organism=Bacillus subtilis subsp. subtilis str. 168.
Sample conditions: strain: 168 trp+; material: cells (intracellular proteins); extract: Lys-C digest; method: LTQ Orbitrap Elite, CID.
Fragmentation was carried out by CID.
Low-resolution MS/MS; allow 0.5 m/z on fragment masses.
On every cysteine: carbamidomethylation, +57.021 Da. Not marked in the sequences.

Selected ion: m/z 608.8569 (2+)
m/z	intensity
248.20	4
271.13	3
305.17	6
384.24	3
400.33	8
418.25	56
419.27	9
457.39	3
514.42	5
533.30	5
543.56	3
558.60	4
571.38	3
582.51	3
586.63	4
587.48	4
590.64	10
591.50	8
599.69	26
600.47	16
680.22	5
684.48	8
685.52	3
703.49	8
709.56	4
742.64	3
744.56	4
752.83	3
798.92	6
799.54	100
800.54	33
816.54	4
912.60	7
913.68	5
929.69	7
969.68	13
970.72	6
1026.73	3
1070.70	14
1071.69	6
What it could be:
- MRILGLDLGTK (prob. 0.99)
Monoisotopic mass: 1215.7009 Da; Precursor mass error: -1.4 ppm; Share of listed intensity explained: 75%; Bond coverage: 9 of 10; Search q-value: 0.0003; Protein match: Putative pre-16S rRNA nuclease (yrrK, O34634); Residues: 1-11; Taxon: Bacillus subtilis; Order not shown by the fragments: M1-R2
Fragment annotation:
248.20	4	y(2)
271.13	3	b(2)-NH3
305.17	6	y(3)
384.24	3	b(3)-NH3
400.33	8	unknown
418.25	56	y(4)
419.27	9	y(4) isotope
457.39	3	unknown
514.42	5	b(4)
533.30	5	y(5)
543.56	3	unknown
558.60	4	unknown
571.38	3	b(5)
582.51	3	unknown
586.63	4	unknown
587.48	4	unknown
590.64	10	unknown
591.50	8	unknown
599.69	26	precursor-H2O++
600.47	16	unknown
680.22	5	unknown
684.48	8	b(6)
685.52	3	unknown
703.49	8	y(7)
709.56	4	unknown
742.64	3	unknown
744.56	4	unknown
752.83	3	unknown
798.92	6	unknown
799.54	100	b(7)
800.54	33	b(7) isotope
816.54	4	y(8)
912.60	7	unknown
913.68	5	unknown
929.69	7	y(9)
969.68	13	b(9)
970.72	6	b(9) isotope
1026.73	3	unknown
1070.70	14	b(10)
1071.69	6	b(10) isotope